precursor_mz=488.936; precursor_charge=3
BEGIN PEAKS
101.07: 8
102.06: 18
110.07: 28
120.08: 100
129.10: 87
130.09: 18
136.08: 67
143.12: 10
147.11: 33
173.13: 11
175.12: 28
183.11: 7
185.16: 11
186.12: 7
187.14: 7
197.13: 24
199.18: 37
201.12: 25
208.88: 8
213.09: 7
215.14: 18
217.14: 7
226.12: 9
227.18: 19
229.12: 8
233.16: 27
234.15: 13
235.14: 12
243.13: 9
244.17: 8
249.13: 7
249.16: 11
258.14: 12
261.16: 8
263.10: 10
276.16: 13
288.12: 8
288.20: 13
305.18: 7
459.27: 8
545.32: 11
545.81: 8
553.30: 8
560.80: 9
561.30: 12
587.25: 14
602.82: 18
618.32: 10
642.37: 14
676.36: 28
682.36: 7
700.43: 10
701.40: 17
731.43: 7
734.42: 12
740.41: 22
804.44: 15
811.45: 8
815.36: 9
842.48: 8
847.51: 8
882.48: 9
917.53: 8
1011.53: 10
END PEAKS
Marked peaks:
- y1, 147.11
- y2, 234.15
- y3, 305.18
- y6, 676.36
- y7, 804.44
- y8, 917.53
- y8 2+, 459.27
- y10 2+, 545.32
- y11 2+, 602.82
- b2, 261.16
- y1-H2O, 129.10
- y1-NH3, 130.09
- y4-NH3 2+, 201.12
- a2, 233.16
- int. DTA, 288.12
- Imm-E, 102.06
- Imm-F, 120.08
Best match: LFDTALKEEIASK, confident, 99%
Mods: none
Formula: C66H109N15O22
Calculated monoisotopic mass: 1463.7872 Da
Matched intensity: 41%
Cleavages seen: 8 of 12
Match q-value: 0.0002
Neutral mass: 1463.786 Da

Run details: Origin (species): Pocillopora acuta. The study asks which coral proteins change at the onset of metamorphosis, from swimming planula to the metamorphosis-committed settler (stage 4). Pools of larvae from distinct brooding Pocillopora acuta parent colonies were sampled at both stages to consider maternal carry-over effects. The sample: material: whole larvae (pool of 10); time: stage 4 settler. The proteins were cleaved with trypsin. Spectra were acquired by HCD fragmentation; the instrument was Q Exactive HF.